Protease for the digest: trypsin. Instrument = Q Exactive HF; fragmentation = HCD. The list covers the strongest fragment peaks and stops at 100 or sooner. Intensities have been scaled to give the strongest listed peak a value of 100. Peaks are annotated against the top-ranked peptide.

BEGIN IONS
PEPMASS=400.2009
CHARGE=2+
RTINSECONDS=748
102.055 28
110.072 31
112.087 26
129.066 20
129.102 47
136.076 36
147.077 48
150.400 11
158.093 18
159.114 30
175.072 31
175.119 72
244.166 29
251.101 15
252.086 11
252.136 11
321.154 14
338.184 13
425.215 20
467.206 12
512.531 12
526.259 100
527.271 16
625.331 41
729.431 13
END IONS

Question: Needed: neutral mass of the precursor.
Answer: That works out to 798.387 Da: (m/z − 1.00728) × 2.

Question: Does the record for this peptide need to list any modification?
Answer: Nope.

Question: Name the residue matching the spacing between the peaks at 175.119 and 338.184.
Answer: Subtraction gives 163.065, which matches the residue mass of tyrosine (Y) (163.063).

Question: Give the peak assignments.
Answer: y1 +R (175.119), y2 +Y (338.184), y3 +S (425.215), y4 +T (526.259), y5 +V (625.331), b2 +SS (175.072), y1-NH3 (158.093), y2-NH3 (321.154), a2 (147.077), SY internal (251.101), imm(R-NH3) (112.087), imm(Y) (136.076)

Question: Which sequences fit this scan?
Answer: SSVTSYR - confident

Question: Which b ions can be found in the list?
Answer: b2.